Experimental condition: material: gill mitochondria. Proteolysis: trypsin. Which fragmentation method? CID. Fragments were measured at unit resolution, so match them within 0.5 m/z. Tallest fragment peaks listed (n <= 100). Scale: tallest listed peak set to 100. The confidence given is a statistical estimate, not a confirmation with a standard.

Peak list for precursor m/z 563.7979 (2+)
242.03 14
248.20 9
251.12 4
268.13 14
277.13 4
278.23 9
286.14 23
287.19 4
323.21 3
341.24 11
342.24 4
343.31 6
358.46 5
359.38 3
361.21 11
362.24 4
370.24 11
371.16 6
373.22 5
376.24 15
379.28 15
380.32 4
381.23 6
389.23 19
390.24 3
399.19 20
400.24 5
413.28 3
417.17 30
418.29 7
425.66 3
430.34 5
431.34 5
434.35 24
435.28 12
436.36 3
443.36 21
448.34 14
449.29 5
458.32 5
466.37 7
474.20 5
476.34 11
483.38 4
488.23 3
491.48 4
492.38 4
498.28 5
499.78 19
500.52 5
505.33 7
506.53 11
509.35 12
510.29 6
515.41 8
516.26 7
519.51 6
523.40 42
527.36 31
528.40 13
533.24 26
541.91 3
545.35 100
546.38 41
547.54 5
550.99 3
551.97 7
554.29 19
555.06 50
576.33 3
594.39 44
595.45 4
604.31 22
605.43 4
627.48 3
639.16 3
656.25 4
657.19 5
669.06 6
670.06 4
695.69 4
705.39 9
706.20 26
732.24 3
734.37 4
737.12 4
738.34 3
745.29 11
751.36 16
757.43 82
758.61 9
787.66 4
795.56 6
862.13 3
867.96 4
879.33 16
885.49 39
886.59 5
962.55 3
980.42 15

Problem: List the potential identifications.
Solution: AGIQYAFQTK
P(correct): 99%
Other possibilities: -

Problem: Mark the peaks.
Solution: b3 = 242.03; y2 = 248.20; b4 = 370.24; y3 = 376.24; y6++ = 379.28; y7++ = 443.36; y8++ = 499.78; y4 = 523.40; b5 = 533.24; prec-H2O++ = 555.06; y5 = 594.39; y5 iso1 = 595.45; b6 = 604.31; b6 iso1 = 605.43; b7-NH3 = 734.37; b7 = 751.36; y6 = 757.43; y6 iso1 = 758.61; b8 = 879.33; y7 = 885.49; y7 iso1 = 886.59; b9-H2O = 962.55; b9 = 980.42

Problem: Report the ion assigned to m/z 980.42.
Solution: The ion b9 accounts for m/z 980.42: the first 9 residues (AGIQYAFQT), charge 1+.

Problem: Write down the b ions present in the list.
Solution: b3, b4, b5, b6, b7, b8 and b9.

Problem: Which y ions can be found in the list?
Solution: y2, y3, y4, y5, y6, y7 and y8.

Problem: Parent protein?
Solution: alanine--glyoxylate transaminase (A0A8W8JVV6), residues 98 to 107; number of other genes with the same peptide: 5.